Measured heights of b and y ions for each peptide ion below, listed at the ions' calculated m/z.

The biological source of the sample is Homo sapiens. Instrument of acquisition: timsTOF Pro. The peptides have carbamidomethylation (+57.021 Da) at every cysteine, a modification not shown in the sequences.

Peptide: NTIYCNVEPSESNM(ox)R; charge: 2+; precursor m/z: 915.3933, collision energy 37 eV
523.229	999	y4
836.357	481	y7
865.387	83	b7
965.399	353	y8
994.430	278	b8

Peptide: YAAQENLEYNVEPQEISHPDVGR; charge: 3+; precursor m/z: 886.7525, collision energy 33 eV
434.203	782	b4
440.735	482	y8²⁺
543.289	524	y5
563.246	259	b5
617.812	999	y11²⁺
677.289	789	b6
767.379	349	y7
790.373	314	b7
870.421	699	y15²⁺
919.416	300	b8
934.942	601	y16²⁺
991.484	657	y17²⁺
1009.506	461	y9
1048.506	461	y18²⁺
1113.027	105	y19²⁺
1234.617	314	y11
1363.660	286	y12

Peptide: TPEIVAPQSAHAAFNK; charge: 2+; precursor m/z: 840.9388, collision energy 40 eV
261.156	999	y2
328.150	406	b3
408.224	424	y3
441.234	479	b4
479.261	128	y4
540.303	497	b5
550.298	205	y5
611.340	415	b6
687.357	607	y6
708.393	406	b7
758.394	315	y7
845.426	100	y8
923.483	219	b9
994.520	201	b10
1070.538	260	y10
1141.575	365	y11
1202.616	488	b12
1240.643	182	y12

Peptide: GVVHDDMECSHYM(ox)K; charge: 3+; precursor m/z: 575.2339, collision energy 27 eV
294.148	632	y2
508.251	591	b5
594.270	646	y4
623.278	517	b6
634.245	476	b11²⁺
681.302	347	y5
734.768	999	y11²⁺
754.319	224	b7

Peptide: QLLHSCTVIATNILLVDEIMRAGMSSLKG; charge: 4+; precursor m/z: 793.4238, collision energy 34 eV
420.705	350	b7²⁺
470.239	999	b8²⁺
492.293	241	b4
526.781	415	b9²⁺
562.300	385	b10²⁺
612.824	305	b11²⁺
669.845	513	b12²⁺
726.387	554	b13²⁺
739.356	253	b6
747.376	317	y14²⁺
803.918	501	y15²⁺
839.471	309	b15²⁺
860.460	317	y16²⁺
917.002	271	y17²⁺
939.472	377	b8
1024.548	513	y19²⁺
1037.523	268	y10
1052.556	317	b9
1060.066	256	y20²⁺
1116.608	34	y21²⁺
1123.593	132	b10

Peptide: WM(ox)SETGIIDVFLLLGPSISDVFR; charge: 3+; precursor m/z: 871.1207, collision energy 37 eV
334.122	345	b2
421.256	345	y3
460.745	999	y8²⁺
623.315	365	y5
708.266	405	b6
821.350	170	b7
823.431	285	y7
920.484	205	y8
934.434	220	b8
977.505	834	y9
1049.461	615	b9
1090.589	480	y10
1148.529	245	b10
1203.673	375	y11

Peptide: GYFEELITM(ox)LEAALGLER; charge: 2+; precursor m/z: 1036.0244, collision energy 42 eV
304.162	498	y2
368.160	313	b3
417.246	135	y3
474.267	434	y4
497.203	188	b4
587.351	676	y5
626.246	999	b5
658.388	142	y6
729.425	604	y7
739.330	441	b6
852.414	316	b7
858.468	420	y8
953.461	156	b8
971.552	220	y9
1100.497	462	b9
1118.587	149	y10
1213.581	32	b10
1219.635	356	y11
1332.719	167	y12
1342.624	203	b11
1413.661	306	b12
1445.803	36	y13
1484.698	71	b13

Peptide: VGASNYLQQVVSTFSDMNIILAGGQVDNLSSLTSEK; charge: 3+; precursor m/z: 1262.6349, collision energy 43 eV
363.187	366	y3
464.235	999	y4
577.319	987	y5
664.351	317	y6
751.383	768	y7
753.376	110	y15²⁺
809.918	390	y16²⁺
833.415	829	b8
864.467	938	y8
980.023	402	y19²⁺
1093.537	792	y10
1159.611	256	b11
1192.606	560	y11
1505.744	865	y15

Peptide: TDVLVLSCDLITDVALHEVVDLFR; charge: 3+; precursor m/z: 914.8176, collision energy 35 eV
316.150	999	b3
429.234	539	b4
528.303	267	b5
550.298	230	y4
641.387	518	b6
649.367	292	y5
706.880	115	y12²⁺
728.419	415	b7
757.404	345	y13²⁺
813.946	288	y14²⁺
870.488	230	y15²⁺
928.002	259	y16²⁺
1047.543	337	b19²⁺
1051.533	325	y18²⁺
1097.077	477	b20²⁺
1108.075	390	y19²⁺
1157.609	789	y20²⁺
1214.151	304	y21²⁺